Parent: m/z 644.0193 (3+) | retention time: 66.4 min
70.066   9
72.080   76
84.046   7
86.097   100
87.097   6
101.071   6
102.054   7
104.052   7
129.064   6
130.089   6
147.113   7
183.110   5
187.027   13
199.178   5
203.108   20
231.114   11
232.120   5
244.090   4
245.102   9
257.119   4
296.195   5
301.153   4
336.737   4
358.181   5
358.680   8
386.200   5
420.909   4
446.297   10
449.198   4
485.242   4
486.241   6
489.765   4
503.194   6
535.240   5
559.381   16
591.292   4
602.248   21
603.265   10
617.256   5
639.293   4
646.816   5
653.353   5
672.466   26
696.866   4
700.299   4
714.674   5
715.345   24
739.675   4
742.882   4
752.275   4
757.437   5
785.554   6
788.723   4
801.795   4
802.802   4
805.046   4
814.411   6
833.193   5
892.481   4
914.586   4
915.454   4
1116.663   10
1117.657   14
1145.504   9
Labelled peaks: 86.097 -> imm L/I | 72.080 -> imm V | 672.466 -> y6 | 715.345 -> b7 | 559.381 -> y5 | 231.114 -> b2 | 446.297 -> y4 | 1116.663 -> y10 | 1145.504 -> b11 | 102.054 -> imm E | 104.052 -> imm M | 147.113 -> y1 | 785.554 -> y7 | 101.071 -> imm Q | 814.411 -> b8 | 129.064 -> int. AG | 757.437 -> y14 2+ | 914.586 -> y8 | 336.737 -> y6 2+
First choice: VMDAGQLVSDELIISLVK
Posterior probability: 99%
PTMs: none
Calculated mass: 1929.0493 Da
Organism: Pseudomonas putida
Stretches of unproven order: V1-M2, D3-A4, G5-L7, S9-D10, S15-V17

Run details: Sample: Pseudomonas putida KT2440. Pseudomonas putida KT2440 was grown on a lignin-derived liquor from sorghum biomass (BCD liquor) and on a model aromatic compound to compare global protein responses. Proteomics of cell pellets was compared across culture conditions and growth times. Enzymatic digestion was performed using trypsin. Acquisition instrument: 6550 iFunnel Q-TOF LC/MS.